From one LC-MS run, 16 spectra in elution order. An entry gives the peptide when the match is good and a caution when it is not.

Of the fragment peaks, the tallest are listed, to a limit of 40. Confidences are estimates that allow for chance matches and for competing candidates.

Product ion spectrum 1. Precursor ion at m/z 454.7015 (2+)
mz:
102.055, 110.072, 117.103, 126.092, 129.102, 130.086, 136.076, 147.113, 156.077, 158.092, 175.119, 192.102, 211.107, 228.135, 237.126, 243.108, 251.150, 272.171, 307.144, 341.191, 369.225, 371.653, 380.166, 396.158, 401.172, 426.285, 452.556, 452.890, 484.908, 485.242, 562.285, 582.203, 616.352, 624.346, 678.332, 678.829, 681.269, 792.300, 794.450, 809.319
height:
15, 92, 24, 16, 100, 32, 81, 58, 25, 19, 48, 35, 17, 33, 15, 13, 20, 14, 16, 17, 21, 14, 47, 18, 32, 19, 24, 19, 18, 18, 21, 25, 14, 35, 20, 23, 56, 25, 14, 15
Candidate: VQVC[Carbamidomethyl]S[Formyl]C[Carbamidomethyl]K (high, 90%)
Assignments: y1-H2O 129.102, y1-NH3 130.086, y1 147.113, b2-NH3 211.107, b2 228.135, y2 307.144, y6-H2O^2 396.158, y4 582.203, y5 681.269, y6-NH3 792.300

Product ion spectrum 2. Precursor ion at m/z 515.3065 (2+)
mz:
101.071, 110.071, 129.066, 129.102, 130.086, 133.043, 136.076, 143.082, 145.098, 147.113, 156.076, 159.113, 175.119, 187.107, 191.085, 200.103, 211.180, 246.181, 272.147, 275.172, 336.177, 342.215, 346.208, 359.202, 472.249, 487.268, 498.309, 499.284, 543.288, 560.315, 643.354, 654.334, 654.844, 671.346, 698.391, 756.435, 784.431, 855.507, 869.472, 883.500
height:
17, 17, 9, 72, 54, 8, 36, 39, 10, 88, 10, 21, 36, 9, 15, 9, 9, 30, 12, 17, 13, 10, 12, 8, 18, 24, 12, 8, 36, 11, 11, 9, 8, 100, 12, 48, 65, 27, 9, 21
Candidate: RS[Formyl]TVAQLVK (low, 50%) / RST[Formyl]VAQLVK (very low, 30%) / something unlisted (very low, 20%)
The peaks do not settle the modification site.
Assignments (best match): imm. Q 101.071, y1-H2O 129.102, y1-NH3 130.086, y1 147.113, int AQ 200.103, y2 246.181, b5^2 272.147, b6^2 336.177, b4 472.249, b5 543.288, a6 643.354, b6 671.346, a7 756.435, b7 784.431, a8 855.507, b8 883.500

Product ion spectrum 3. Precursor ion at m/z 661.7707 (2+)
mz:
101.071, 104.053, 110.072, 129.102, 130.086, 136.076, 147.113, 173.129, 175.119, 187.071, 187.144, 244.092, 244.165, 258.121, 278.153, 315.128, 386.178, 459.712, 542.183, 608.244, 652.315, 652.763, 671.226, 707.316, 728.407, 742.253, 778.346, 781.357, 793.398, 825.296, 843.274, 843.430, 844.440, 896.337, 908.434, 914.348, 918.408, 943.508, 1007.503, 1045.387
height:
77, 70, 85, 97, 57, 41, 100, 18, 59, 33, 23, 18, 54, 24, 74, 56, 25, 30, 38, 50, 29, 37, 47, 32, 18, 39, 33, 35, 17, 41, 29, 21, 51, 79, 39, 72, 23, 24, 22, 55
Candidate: [Formyl]-SSSDHEATAMMK (moderate, 65%) / SS[Formyl]SDHEATAMMK (very low, 5%) / SSS[Formyl]DHEATAMMK (very low, 5%) / S[Formyl]SSDHEATAMMK (very low, 5%)
The peaks do not settle the modification site.
Assignments (best match): imm. M 104.053, imm. H 110.072, y1-H2O 129.102, y1-NH3 130.086, y1 147.113, y2 278.153, y8^2 459.712, b5 542.183, y6 652.315, parent-H2O^2 652.763, b6 671.226, y7 781.357, b8-H2O 825.296, b9-H2O 896.337, b9 914.348, y8 918.408, b10 1045.387

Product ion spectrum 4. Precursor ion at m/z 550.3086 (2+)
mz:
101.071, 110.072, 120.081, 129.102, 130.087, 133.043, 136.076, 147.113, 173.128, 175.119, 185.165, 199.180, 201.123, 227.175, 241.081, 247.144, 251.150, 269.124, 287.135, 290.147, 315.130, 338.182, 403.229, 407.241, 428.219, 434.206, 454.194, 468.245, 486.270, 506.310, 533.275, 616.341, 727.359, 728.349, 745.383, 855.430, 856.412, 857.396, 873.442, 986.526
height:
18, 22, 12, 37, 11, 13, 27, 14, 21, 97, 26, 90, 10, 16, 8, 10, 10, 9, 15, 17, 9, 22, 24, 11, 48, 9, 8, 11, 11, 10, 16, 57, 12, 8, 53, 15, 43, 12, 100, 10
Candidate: LIQEGK[Formyl]LDR (high, 90%)
Assignments: imm. Q 101.071, y1 175.119, a2 199.180, b2 227.175, y2 290.147, int QEG 315.130, y3 403.229, y7-H2O^2 428.219, y5 616.341, y6 745.383, y7-H2O 855.430, y7-NH3 856.412, y7 873.442, y8 986.526

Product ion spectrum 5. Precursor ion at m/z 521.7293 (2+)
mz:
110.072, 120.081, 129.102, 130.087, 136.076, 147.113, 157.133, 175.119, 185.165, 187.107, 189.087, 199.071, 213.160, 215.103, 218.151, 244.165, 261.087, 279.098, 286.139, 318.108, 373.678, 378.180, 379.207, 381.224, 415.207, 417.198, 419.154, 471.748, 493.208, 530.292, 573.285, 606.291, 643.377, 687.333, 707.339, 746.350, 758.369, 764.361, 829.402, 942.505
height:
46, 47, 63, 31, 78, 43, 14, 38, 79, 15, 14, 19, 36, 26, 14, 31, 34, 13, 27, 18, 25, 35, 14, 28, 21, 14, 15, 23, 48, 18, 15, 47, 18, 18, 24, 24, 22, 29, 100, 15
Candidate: [Formyl]-YSGTLDC[Carbamidomethyl]AK (moderate, 70%) / YS[Formyl]GTLDC[Carbamidomethyl]AK (very low, 20%)
The peaks do not settle the modification site.
Assignments (best match): y1-H2O 129.102, y1-NH3 130.087, imm. Y 136.076, y1 147.113, y2 218.151, b2-H2O 261.087, b2 279.098, b3-H2O 318.108, y7-H2O^2 373.678, y3 378.180, y8-H2O^2 417.198, b4-H2O 419.154, y4 493.208, y5 606.291, y6 707.339, y7-H2O 746.350, y7 764.361

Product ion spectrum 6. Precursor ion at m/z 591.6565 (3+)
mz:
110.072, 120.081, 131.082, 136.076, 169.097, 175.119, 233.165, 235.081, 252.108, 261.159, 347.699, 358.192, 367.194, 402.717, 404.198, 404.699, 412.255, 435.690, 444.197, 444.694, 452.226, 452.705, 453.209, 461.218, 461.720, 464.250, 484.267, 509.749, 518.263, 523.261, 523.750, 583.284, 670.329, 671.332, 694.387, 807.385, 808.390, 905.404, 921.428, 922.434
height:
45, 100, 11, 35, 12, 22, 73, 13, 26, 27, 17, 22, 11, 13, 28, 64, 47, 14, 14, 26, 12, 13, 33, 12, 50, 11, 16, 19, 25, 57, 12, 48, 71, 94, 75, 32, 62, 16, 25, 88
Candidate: SAPAPPTVSTAVPANPPAK (low, 60%) / something unlisted (low, 40%)
Assignments: a2 131.082, y7^2 347.699, y4 412.255, y7 694.387

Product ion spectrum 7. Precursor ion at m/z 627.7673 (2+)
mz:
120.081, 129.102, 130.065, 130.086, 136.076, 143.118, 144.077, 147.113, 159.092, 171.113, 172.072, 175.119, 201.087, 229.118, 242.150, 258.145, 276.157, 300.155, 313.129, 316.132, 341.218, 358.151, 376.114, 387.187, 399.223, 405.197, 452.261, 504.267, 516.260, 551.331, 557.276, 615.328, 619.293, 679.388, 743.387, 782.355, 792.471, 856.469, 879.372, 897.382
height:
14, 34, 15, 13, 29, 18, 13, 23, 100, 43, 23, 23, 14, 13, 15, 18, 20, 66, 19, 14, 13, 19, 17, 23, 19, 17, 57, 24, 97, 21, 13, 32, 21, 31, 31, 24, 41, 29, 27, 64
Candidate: NGWS[Formyl]YDVEEK (high, 90%)
Assignments: y1-H2O 129.102, y1-NH3 130.086, imm. Y 136.076, a2 144.077, y1 147.113, imm. W 159.092, b2 172.072, y2-H2O 258.145, y2 276.157, b3 358.151, y3-H2O 387.187, y3 405.197, y4 504.267, y5 619.293, y6 782.355, y7-H2O 879.372, y7 897.382

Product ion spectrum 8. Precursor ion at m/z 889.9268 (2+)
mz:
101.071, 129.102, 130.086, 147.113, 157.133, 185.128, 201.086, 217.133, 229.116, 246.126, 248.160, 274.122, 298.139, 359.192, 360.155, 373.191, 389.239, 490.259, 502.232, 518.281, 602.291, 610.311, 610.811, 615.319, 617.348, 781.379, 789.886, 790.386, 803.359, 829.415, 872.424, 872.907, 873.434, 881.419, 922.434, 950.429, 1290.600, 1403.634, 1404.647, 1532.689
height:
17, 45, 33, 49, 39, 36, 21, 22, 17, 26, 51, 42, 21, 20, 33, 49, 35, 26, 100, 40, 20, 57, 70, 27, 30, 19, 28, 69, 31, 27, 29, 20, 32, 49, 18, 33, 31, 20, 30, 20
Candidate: [Formyl]-TAPFDSRFPNQNQTK (moderate, 70%) / T[Formyl]APFDSRFPNQNQTK (very low, 15%)
The peaks do not settle the modification site.
Assignments (best match): imm. Q 101.071, y1-H2O 129.102, y1-NH3 130.086, y1 147.113, b2 201.086, y2 248.160, b3 298.139, y3-NH3 359.192, int PFD 360.155, y4 490.259, y10^2 610.311, y10^2 isotope 610.811, y13-NH3^2 781.379, y13^2 789.886, b7 803.359, y7 829.415, parent-NH3^2 881.419, a8 922.434, b8 950.429, b12 1403.634, b12 isotope 1404.647

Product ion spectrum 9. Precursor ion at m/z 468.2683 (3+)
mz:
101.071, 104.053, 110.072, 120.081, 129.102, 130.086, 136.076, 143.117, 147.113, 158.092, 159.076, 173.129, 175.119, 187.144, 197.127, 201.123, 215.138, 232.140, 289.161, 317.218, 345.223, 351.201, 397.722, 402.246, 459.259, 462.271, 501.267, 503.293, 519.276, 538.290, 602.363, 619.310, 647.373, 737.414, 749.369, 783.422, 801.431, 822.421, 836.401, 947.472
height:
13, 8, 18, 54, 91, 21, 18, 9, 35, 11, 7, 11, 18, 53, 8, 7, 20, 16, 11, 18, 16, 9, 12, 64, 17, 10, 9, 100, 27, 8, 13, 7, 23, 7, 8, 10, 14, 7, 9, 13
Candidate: TLLKDT[Formyl]TVTGLGR (low, 45%) / TLLKDTT[Formyl]VTGLGR (low, 45%)
The peaks do not settle the modification site.
Assignments (best match): y1-NH3 158.092, int TG 159.076, int TV-CO 173.129, y1 175.119, a2 187.144, b2-H2O 197.127, int TV 201.123, b2 215.138, y2 232.140, y3 345.223, y4 402.246, parent-H2O^3 462.271, y5 503.293, y10^2 538.290, y6 602.363, b7-H2O 783.422, b7 801.431, y9 947.472

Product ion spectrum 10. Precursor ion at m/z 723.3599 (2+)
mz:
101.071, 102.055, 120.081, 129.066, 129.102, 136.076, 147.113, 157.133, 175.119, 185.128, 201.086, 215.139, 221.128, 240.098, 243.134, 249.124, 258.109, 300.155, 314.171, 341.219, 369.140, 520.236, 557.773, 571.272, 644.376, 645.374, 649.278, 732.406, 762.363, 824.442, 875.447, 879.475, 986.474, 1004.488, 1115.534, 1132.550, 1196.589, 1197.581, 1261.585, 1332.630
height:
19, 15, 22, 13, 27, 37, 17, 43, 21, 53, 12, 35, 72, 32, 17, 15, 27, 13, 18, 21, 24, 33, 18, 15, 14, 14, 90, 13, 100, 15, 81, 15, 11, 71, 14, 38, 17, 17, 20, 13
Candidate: LAEQELIETS[Formyl]ER (low, 55%) / LAEQELIET[Formyl]SER (very low, 30%)
The peaks do not settle the modification site.
Assignments (best match): imm. Q 101.071, imm. E 102.055, a2 157.133, y1 175.119, b2 185.128, int AE 201.086, int EL-CO 215.139, int EQ-H2O 240.098, int EL 243.134, int EQ 258.109, b3 314.171, y4 520.236, y9-H2O^2 557.773, b5 571.272, y5 649.278, y6 762.363, y7 875.447, y8-H2O 986.474, y8 1004.488, y9 1132.550, y10 1261.585, y11 1332.630

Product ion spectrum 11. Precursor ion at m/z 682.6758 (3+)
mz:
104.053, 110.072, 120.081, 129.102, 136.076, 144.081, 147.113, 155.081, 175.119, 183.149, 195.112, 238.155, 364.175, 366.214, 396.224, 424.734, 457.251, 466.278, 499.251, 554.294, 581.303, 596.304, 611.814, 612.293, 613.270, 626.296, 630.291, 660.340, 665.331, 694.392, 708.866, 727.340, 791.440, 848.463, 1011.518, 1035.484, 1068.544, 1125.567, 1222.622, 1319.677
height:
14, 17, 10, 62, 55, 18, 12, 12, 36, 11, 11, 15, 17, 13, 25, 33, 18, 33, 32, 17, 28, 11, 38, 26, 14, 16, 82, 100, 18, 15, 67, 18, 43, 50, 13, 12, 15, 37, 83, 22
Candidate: [Formyl]-VKQDMPPPGGYGPIDYKR (high, 90%)
Assignments: imm. M 104.053, imm. Y 136.076, int PG 155.081, y1 175.119, int PP 195.112, b2-H2O 238.155, b6^2 364.175, b3-H2O 366.214, y6^2 396.224, y7^2 424.734, y3 466.278, b4 499.251, y4 581.303, y11^2 611.814, b5-NH3 613.270, b5 630.291, y12^2 660.340, y5 694.392, y13^2 708.866, b6 727.340, y6 791.440, y7 848.463, y8 1011.518, b10 1035.484, y9 1068.544, y10 1125.567, y11 1222.622, y12 1319.677

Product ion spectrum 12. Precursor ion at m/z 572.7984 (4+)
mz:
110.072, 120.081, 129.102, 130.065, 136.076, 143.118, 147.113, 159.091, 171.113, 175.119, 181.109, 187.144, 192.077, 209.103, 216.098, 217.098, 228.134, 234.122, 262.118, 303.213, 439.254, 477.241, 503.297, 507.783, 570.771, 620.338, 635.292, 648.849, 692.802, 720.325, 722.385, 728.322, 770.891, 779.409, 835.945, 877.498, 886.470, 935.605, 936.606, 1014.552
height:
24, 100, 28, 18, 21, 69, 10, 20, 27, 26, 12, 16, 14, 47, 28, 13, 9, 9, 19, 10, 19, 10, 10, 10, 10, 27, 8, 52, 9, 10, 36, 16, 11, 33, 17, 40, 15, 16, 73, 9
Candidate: AVTNMTLNFGPQHPAAH[Carbamidomethyl]GVLR (moderate, 65%) / something unlisted (very low, 35%)
Assignments: imm. H 110.072, imm. F 120.081, a2 143.118, b2 171.113, y1 175.119, int TN 216.098, int LN 228.134, int NF-CO 234.122, int NF 262.118, y8^2 439.254, y9^2 507.783, y11^2 620.338, y12^2 648.849, y13^2 722.385, y14-NH3^2 770.891, y14^2 779.409, y15^2 835.945, y8 877.498, y16^2 886.470, y9 1014.552

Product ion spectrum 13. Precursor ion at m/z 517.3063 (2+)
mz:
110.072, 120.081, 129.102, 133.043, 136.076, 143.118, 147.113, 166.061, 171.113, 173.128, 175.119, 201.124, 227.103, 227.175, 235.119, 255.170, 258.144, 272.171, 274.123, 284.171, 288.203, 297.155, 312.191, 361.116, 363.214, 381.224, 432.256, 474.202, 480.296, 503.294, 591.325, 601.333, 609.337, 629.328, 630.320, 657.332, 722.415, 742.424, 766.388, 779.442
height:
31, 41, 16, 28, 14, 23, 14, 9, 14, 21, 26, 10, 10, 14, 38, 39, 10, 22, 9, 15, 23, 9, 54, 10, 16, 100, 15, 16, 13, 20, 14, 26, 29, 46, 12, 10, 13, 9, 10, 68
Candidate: [Formyl]-LIGIEVPHK (high, 90%)
Assignments: imm. H 110.072, y1-H2O 129.102, int IG-CO 143.118, y1 147.113, int IG 171.113, a2 227.175, int PH 235.119, b2 255.170, y2 284.171, b3 312.191, y3-H2O 363.214, y3 381.224, y4 480.296, y5-H2O 591.325, y5 609.337, y6 722.415, y7 779.442

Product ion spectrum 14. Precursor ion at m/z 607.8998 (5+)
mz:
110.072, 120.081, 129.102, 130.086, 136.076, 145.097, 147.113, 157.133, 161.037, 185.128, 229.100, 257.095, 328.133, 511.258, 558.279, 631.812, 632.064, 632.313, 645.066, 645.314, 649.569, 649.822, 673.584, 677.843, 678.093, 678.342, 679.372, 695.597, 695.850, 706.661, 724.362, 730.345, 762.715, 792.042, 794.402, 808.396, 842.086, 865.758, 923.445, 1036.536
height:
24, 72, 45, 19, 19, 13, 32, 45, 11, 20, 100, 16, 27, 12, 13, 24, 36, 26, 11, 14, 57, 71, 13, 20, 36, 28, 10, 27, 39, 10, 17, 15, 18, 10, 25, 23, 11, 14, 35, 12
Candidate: C[Pyro-carbamidomethyl]LALATHDNPLKREEMHLEDSANFIK (low, 40%) / something unlisted (low, 60%)
Assignments: imm. H 110.072, imm. F 120.081, y1-H2O 129.102, y1-NH3 130.086, y1 147.113, int LA-CO 157.133, int LA 185.128, a2 229.100, b2 257.095, b3 328.133, y6 679.372, y18^3 724.362, y19^3 762.715, y7 794.402, y20^3 808.396, y21^3 842.086, y22^3 865.758, y8 923.445, y9 1036.536

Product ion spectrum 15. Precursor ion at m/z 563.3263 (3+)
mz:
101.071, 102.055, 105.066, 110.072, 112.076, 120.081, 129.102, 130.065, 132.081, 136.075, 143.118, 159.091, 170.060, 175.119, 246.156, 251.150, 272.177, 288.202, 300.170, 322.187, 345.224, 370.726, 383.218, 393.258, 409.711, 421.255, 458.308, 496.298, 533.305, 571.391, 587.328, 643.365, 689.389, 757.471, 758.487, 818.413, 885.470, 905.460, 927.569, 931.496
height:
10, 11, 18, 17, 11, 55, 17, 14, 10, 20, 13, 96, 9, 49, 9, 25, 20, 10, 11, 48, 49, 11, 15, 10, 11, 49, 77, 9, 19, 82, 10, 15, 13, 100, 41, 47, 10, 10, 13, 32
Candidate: LHAVPS[Formyl]QGLWLLGLR (moderate, 80%) / something unlisted (very low, 20%)
Assignments: imm. Q 101.071, imm. H 110.072, imm. W 159.091, y1 175.119, b2 251.150, int LW-CO 272.177, y2 288.202, int LW 300.170, b3 322.187, y3 345.224, y6-NH3^2 370.726, a4 393.258, b8^2 409.711, b4 421.255, y4 458.308, y5 571.391, y6 757.471, b8 818.413, y8 927.569, b9 931.496

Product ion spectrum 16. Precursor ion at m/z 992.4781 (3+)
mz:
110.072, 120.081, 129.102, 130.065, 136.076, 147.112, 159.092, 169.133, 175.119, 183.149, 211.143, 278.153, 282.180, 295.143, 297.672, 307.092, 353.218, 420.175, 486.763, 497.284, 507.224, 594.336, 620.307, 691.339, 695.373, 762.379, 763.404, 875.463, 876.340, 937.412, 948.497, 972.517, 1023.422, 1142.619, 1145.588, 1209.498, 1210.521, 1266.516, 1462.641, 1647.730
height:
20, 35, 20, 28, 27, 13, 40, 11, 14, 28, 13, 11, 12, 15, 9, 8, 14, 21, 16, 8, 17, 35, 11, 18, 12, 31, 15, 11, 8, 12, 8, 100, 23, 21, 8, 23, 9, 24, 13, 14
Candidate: [Formyl]-DYLMSTHFWGPVANWGLPIAAINDMK (moderate, 70%) / something unlisted (very low, 30%)
Assignments: imm. H 110.072, imm. F 120.081, y1-H2O 129.102, imm. Y 136.076, y1 147.112, imm. W 159.092, int LP-CO 183.149, int LP 211.143, y2 278.153, int PIA 282.180, b2 307.092, int PIAA 353.218, b3 420.175, y9^2 486.763, y4 507.224, y5 620.307, y6 691.339, y7 762.379, y8 875.463, y9 972.517, b8 1023.422, y11 1142.619, b9 1209.498, b10 1266.516, b12 1462.641, b14 1647.730

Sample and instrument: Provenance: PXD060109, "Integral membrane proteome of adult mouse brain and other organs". Taxonomy: Mus musculus. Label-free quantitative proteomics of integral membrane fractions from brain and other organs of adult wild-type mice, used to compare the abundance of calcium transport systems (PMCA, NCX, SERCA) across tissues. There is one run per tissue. Digestion protease: trypsin.